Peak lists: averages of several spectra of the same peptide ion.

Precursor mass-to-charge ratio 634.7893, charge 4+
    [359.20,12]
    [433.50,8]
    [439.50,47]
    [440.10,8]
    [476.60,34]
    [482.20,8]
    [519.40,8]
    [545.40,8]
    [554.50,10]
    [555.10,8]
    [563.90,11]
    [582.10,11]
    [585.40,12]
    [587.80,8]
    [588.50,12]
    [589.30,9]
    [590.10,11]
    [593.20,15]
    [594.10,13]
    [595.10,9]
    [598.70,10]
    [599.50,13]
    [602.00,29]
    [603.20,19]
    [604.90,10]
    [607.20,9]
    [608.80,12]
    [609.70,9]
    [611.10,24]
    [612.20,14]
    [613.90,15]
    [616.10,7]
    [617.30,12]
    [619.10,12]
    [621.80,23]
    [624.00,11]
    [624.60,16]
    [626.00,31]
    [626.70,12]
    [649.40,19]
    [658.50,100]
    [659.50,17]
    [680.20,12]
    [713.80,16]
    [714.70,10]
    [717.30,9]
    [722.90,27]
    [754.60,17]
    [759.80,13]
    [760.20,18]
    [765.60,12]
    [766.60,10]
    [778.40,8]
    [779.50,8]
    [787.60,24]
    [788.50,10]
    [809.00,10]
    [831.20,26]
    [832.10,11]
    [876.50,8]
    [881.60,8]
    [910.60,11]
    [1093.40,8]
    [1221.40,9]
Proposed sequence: LKEC(cam)EDTSEEPEEKDGAQGEKK
Confidence in the match: 0.99
Calculated monoisotopic mass: 2535.1283 Da
Explained intensity: 36%
Residues whose order the peaks leave open: L1-D6, P11-E12, E13-D15, G16-K22
Peak identities: y12++ 658.50, y12+++ 439.50, y13-H2O+++ or y13-NH3+++ 476.60, y13++ or y19+++ 722.90, y15++ 831.20, y14++ 787.60, b15++ 910.60, y15+++ 554.50, y7+ 717.30, b10+ 1221.40, b7+ 876.50, b8++ or y13+++ 482.20, y14-H2O++ 778.40, y14-H2O+++ 519.40, y10++ 545.40, y16++ 881.60

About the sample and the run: Origin (species): Rattus norvegicus. Fragmented by CID. Fragments were measured at unit resolution, so match them within 0.5 m/z.